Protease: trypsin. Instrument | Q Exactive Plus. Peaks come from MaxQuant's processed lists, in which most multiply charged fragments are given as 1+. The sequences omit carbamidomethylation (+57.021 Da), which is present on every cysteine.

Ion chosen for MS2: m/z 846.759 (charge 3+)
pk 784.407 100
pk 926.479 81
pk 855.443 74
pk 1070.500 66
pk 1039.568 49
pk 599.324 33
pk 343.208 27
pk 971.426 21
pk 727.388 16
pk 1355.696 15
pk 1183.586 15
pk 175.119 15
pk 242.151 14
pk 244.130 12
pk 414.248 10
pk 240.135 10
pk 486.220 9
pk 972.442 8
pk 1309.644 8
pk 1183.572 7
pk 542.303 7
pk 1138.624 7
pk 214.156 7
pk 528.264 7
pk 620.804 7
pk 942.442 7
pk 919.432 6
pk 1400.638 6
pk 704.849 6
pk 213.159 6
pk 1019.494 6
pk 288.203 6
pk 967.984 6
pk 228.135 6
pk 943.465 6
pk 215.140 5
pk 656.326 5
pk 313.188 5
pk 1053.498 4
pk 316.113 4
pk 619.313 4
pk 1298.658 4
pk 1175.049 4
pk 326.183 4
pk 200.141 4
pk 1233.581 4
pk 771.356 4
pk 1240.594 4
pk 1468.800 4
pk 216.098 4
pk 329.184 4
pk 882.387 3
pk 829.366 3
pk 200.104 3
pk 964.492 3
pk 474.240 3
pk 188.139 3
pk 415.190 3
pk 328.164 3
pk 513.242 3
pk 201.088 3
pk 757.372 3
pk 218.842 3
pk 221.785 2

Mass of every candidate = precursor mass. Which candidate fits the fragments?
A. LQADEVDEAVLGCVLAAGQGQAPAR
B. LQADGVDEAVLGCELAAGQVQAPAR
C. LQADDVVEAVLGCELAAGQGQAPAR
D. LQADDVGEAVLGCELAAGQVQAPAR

Option A, LQADEVDEAVLGCVLAAGQGQAPAR.

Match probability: 99%
Peak annotations:
- 175.119: y1+
- 200.104: int QA
- 201.088: int EA
- 213.159: int VL
- 214.156: a2+
- 240.135: int APA
- 242.151: b2+
- 313.188: b3+
- 316.113: int ADE
- 326.183: y3-NH3+
- 328.164: int AAGQ
- 343.208: y3+
- 414.248: y4+
- 542.303: y5+
- 599.324: y6+
- 656.326: b6+
- 727.388: y7+
- 771.356: b7+
- 784.407: y8+
- 855.443: y9+
- 882.387: b8-H2O+
- 926.479: y10+
- 971.426: b9+
- 1039.568: y11+
- 1070.500: b10+
- 1138.624: y12+
- 1183.586: b11+
- 1240.594: b12+
- 1298.658: y13+
- 1355.696: y14+
- 1400.638: b13+